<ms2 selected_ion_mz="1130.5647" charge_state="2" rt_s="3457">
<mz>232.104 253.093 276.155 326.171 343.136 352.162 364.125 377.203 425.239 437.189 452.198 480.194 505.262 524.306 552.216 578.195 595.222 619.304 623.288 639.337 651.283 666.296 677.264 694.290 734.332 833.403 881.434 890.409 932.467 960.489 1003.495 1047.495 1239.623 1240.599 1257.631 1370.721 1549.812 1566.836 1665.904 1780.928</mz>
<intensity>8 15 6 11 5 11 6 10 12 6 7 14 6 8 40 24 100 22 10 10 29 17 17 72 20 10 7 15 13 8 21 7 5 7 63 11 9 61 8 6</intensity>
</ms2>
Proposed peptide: (carb)-GNQHDVPVIPLDVVDNQTEK (99%)
Error: +0.8 ppm
Share of listed intensity explained: 85%
Bond coverage: 14 of 19
Protein's organism: Homo sapiens
Fragment assignments:
276.16: y2
377.20: y3
505.26: y4
619.30: y5
734.33: y6
833.40: y7
932.47: y8
1047.50: y9
1257.63: y11
1370.72: y12
1566.84: y14
1665.90: y15
1780.93: y16
343.14: b3
480.19: b4
595.22: b5
694.29: b6
890.41: b8
1003.50: b9
1239.62: y11-H2O
1240.60: y11-NH3
1549.81: y14-NH3
578.20: b5-NH3
677.26: b6-NH3
452.20: a4
666.30: a6
253.09: internal HD
326.17: internal PLD
352.16: internal HDV
425.24: internal PLDV
524.31: internal PLDVV
639.34: internal PLDVVD

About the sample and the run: Species: Homo sapiens. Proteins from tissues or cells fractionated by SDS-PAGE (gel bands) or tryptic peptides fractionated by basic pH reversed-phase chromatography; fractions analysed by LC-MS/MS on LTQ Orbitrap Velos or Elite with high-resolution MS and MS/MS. The sample: clinical group: histologically normal; time: adult; material: CD4+ T cells; extract: basic reversed-phase peptide fractionation; method: basic reversed-phase fractionation, LTQ Orbitrap Elite; fraction: 03. The digesting enzyme was trypsin. Fragmentation = HCD.